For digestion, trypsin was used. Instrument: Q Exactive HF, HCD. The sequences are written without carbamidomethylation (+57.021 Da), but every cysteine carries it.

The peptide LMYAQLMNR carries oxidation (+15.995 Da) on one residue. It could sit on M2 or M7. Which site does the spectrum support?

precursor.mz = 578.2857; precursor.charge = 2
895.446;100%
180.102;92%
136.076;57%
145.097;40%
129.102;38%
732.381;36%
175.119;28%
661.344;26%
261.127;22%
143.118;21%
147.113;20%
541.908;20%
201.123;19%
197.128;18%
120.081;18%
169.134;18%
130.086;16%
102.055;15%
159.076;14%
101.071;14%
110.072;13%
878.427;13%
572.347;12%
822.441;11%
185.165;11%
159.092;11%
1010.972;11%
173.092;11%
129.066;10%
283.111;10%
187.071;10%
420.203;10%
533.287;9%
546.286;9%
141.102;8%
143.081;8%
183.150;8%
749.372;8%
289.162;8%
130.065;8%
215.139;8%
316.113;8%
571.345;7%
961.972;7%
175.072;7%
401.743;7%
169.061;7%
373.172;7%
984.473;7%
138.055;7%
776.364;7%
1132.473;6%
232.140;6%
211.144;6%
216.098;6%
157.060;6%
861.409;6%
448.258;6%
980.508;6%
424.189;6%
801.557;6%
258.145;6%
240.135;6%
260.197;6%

Result: site M2, LM[+15.9949]YAQLMNR. Compatible with y5 at 661.344, y6 at 732.381 and y7 at 895.446: M2. Not compatible: M7.

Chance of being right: 99%
Ions assigned: 101.071 (imm(Q)) | 136.076 (imm(Y)) | 175.119 (y1) | 197.128 (b2-CH4SO) | 261.127 (b2) | 289.162 (y2) | 420.203 (y3) | 424.189 (b3) | 533.287 (y4) | 546.286 (precursor-CH4SO++) | 661.344 (y5) | 732.381 (y6) | 895.446 (y7)